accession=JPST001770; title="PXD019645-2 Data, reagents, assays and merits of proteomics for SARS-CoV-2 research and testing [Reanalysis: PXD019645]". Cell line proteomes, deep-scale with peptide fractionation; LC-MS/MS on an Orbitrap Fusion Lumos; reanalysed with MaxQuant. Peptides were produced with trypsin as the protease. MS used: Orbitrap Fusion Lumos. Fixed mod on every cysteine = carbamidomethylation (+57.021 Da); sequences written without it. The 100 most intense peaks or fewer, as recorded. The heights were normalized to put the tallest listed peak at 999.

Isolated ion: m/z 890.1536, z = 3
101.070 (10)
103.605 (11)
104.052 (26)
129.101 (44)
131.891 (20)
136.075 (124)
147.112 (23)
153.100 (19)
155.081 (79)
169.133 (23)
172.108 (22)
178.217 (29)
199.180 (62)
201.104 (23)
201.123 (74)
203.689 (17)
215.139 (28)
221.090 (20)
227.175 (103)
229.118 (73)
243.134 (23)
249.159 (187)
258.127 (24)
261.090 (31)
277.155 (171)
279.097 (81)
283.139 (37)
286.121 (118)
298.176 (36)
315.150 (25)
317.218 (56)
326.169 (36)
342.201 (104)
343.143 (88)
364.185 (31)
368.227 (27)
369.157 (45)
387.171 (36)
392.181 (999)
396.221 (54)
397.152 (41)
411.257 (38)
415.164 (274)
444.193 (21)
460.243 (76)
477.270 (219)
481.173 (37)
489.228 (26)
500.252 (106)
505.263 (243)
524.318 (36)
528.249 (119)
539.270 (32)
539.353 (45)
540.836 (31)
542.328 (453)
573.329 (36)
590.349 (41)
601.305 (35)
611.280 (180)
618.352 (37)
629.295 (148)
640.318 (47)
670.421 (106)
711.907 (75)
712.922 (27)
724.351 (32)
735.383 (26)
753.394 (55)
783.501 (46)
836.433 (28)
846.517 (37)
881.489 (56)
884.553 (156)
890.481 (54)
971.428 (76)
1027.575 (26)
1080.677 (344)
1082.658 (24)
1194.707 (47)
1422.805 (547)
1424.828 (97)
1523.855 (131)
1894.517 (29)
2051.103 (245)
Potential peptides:
- LYDILPGMELTPMNPVTLKPQGIK (confidence 0.50)
- LYDLLPGMELTPMNPVTLKPQGIK (confidence 0.50)
Measured neutral mass: 2667.439 Da
Annotated peaks, assuming the first:
101.07,imm Q
104.05,imm M
129.10,y1-H2O+
136.08,imm Y
147.11,y1+
155.08,internal-PG
199.18,internal-IL-CO
201.12,internal-VT
215.14,internal-LT
227.18,internal-IL
229.12,internal-DI
243.13,internal-EL
249.16,a2+
261.09,internal-ME
277.16,b2+
279.10,internal-YD
283.14,internal-PQG
286.12,internal-PGM
298.18,internal-PVT
317.22,y3+
342.20,internal-DIL
343.14,internal-PMN
364.19,a3+
392.18,b3+
396.22,internal-PQGI
411.26,internal-PVTL
415.16,internal-PGME
477.27,a4+
505.26,b4+
528.25,internal-PGMEL
539.35,internal-PVTLK
540.84,y10++
542.33,y5+
590.35,a5+
618.35,b5+
629.30,internal-PGMELT
670.42,y6+
711.91,y13++
783.50,y7+
884.55,y8+
1080.68,y10+
1194.71,y11+
1422.81,y13+
1523.86,y14+
2051.10,y19+